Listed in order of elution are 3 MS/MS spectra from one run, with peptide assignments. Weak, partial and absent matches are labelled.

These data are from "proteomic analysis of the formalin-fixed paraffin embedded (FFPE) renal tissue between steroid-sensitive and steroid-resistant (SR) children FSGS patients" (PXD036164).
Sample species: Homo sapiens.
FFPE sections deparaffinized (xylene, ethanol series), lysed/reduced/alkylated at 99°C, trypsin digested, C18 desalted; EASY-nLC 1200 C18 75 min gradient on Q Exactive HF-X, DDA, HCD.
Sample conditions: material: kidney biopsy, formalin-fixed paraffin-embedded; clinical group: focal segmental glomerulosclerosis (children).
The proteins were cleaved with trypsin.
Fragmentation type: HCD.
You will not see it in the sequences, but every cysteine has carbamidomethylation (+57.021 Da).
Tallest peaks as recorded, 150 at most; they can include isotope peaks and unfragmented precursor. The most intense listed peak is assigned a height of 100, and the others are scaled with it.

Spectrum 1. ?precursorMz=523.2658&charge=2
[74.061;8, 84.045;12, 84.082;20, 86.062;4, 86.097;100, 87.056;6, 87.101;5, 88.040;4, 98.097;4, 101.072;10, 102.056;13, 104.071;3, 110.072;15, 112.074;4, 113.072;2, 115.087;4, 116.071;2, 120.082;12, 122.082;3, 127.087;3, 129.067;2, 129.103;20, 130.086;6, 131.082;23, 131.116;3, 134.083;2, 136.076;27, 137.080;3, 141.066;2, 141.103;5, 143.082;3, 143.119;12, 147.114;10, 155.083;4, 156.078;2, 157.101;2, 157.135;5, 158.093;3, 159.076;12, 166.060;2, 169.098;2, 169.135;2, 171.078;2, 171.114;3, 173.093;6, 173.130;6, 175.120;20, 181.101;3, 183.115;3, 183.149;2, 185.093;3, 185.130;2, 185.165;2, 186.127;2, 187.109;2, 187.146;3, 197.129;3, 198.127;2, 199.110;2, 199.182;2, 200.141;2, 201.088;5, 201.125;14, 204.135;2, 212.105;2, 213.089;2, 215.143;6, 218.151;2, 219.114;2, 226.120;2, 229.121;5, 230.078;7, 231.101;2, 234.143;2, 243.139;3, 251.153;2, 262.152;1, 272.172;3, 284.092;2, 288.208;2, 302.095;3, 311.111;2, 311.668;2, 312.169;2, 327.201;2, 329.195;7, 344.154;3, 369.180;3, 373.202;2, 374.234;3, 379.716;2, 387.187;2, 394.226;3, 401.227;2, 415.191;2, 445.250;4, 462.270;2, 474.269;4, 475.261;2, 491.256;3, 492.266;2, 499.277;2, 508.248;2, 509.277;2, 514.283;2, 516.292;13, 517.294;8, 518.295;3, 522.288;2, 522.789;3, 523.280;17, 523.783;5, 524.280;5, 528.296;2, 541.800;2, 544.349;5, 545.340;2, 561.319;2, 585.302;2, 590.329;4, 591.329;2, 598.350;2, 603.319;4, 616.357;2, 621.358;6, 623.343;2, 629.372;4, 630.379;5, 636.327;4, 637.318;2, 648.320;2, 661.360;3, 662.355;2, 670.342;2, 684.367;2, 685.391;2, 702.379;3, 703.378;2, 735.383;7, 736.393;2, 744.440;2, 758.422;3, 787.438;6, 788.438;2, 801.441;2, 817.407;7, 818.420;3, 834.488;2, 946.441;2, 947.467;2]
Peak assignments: imm. L/I 86.097; y(1) 175.120; a(2) 201.125; imm. E 102.056; imm. E-H2O 84.045; y(7) 817.407; imm. L/I 13C 87.101; b(2) 229.121; y(5) 603.319; imm. D 88.040; y(4) 474.269; y(6) 702.379; y(1)-NH3 158.093; y(5)-H2O 585.302; y(6) 13C 703.378; y(6)-H2O 684.367; y(8) 946.441
Assignment: VEDVEALDR (moderate, 75%)

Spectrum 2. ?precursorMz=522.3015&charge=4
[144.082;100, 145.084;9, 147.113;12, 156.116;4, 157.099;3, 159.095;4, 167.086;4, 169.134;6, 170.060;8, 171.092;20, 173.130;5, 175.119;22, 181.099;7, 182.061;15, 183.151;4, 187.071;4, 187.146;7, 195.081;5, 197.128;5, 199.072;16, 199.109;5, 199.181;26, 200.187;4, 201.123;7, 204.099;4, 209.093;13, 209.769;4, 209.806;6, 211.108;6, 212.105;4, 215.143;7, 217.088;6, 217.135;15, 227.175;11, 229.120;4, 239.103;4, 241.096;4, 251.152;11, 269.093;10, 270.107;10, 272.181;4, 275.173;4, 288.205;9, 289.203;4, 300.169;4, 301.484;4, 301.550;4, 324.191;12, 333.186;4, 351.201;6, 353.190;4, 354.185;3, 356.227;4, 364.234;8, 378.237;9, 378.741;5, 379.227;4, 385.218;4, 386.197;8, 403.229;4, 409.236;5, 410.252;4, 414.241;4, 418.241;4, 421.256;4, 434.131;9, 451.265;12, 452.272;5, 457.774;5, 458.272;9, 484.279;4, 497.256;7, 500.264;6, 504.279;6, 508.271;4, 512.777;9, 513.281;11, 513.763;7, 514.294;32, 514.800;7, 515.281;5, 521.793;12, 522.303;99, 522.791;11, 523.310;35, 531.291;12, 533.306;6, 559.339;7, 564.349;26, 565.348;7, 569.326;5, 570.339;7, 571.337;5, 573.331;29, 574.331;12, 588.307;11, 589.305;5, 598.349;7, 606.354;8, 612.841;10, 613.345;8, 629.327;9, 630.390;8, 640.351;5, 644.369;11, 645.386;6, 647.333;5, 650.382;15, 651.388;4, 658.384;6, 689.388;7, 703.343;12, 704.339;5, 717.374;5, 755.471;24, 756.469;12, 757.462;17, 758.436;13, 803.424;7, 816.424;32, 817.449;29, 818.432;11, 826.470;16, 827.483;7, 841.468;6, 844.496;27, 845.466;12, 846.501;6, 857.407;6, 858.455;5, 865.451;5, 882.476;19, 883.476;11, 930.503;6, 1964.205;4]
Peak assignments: nothing assigned
Assignment: none found

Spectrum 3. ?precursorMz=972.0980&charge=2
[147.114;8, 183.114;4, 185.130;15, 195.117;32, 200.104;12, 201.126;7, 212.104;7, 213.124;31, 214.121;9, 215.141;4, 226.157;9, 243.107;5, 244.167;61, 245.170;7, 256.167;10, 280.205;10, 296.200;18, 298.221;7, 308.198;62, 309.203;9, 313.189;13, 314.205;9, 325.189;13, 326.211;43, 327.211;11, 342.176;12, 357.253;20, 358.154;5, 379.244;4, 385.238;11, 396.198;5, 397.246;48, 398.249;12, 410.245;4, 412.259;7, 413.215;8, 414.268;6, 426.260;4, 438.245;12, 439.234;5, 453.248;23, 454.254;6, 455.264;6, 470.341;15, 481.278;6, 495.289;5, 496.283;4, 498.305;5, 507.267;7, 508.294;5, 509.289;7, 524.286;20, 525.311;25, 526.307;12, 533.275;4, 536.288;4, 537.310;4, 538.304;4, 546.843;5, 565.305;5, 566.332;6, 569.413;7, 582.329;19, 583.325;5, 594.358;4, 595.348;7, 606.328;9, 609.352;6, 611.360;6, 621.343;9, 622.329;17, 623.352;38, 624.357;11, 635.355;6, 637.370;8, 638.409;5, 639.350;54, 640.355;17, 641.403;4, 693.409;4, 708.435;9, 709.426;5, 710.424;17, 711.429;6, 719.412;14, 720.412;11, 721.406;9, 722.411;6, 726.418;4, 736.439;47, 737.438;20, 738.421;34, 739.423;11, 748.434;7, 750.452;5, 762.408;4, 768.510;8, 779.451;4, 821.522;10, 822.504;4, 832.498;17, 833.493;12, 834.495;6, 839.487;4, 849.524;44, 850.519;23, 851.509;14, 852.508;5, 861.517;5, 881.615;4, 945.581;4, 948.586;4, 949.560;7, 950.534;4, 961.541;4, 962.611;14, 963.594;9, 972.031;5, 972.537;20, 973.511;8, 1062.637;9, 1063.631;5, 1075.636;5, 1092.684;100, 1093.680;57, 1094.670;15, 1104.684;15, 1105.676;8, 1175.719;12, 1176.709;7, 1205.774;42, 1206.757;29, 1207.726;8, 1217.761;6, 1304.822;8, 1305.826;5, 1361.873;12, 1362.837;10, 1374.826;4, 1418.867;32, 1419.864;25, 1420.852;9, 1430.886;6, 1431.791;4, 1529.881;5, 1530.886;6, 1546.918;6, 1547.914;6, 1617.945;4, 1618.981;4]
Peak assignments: nothing assigned
Assignment: unknown